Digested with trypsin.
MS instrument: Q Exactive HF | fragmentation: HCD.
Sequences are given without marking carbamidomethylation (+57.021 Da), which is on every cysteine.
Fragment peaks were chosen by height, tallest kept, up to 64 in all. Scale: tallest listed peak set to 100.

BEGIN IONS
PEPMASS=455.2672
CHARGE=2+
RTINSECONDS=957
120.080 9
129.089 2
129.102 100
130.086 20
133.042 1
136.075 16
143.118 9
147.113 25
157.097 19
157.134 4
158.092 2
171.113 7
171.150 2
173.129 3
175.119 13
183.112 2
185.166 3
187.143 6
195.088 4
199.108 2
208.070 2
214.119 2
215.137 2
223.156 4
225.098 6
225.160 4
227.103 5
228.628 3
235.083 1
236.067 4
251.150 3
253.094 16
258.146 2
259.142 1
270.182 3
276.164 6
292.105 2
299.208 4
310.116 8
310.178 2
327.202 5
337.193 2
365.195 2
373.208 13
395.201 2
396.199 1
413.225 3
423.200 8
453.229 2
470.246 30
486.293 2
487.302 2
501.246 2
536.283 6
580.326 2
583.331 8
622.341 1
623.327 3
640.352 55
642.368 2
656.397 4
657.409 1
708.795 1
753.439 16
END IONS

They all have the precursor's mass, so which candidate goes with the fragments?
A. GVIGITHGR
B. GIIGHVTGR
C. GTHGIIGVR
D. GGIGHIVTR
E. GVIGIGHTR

Best fit: E

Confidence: 0.99
Ions assigned: 129.102 a2; 640.352 y6; 470.246 y4; 157.097 b2; 753.439 y7; 175.119 y1; 143.118 IG-CO internal; 583.331 y5; 171.113 IG internal; 276.164 y2; 327.202 b4; 195.088 GH internal; 299.208 a4; 413.225 y3; 270.182 b3; 623.327 y6-NH3; 365.195 GIGH internal; 158.092 y1-NH3; 396.199 y3-NH3; 622.341 y6-H2O; 259.142 y2-NH3